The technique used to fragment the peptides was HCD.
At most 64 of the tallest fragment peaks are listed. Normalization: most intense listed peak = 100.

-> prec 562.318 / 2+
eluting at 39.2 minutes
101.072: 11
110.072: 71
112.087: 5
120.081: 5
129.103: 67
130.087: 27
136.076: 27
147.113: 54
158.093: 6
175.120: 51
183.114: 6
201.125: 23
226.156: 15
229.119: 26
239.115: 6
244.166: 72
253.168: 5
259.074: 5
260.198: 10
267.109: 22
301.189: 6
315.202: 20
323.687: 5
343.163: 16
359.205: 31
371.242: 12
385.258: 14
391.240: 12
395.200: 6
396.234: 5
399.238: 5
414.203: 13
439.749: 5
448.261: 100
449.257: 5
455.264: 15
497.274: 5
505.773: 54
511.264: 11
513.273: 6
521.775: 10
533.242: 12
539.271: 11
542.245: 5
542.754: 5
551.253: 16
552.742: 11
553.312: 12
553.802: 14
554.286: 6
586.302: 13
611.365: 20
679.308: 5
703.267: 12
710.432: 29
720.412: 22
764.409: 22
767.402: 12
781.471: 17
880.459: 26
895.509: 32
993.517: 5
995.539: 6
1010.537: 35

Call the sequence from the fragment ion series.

The precursor's neutral mass is 1122.621 Da, given m/z 562.318 and charge 2+.

y-ion series, C-terminus onward, starting at 19.018 (water plus a proton):
y1 147.113: +128.095 = K
y2 244.166: +97.053 = P
y3 301.189: +57.023 = G
y5 455.264: +154.075 = perhaps G + P (order unknown)
y6 611.365: +156.101 = R
y7 710.432: +99.067 = V
y8 781.471: +71.039 = A
y9 895.509: +114.038 = N
y10 1010.537: +115.028 = D
Delta mass, final y ion to intact peptide (MH+): 113.09 = L/I

b-ion ladder, read starting at the N-terminus, from a single proton (1.007):
b2 229.119: +228.112 = perhaps D + L/I, or E + V, or M + P (order unknown)
b3 343.163: +114.044 = N
b4 414.203: +71.040 = A
b5 513.273: +99.070 = V
b? 880.459: +367.186 = a gap of unknown composition
Last b -> MH+ - H2O (whole peptide): 225.16 = perhaps K + P (order unknown)

Together the steps give LDNAVR(154.075 Da)GPK, with each open stretch written as its mass. Each L may be isoleucine.

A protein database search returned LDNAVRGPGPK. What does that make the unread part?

- GP: calculated 154.074, observed 154.075
Total: 1122.615 Da calculated, 1122.621 Da from the precursor.

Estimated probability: 0.99
Assignments:
147.11	y1
244.17	y2
301.19	y3
455.26	y5
611.37	y6
710.43	y7
781.47	y8
391.24	y8(2+)
895.51	y9
448.26	y9(2+)
1010.54	y10
505.77	y10(2+)
229.12	b2
343.16	b3
414.20	b4
513.27	b5
880.46	b9
129.10	y1-H2O
130.09	y1-NH3
226.16	y2-H2O
439.75	y9-NH3(2+)
993.52	y10-NH3
201.13	a2
553.31	precursor-H2O(2+)
553.80	precursor-NH3(2+)
112.09	imm. R-NH3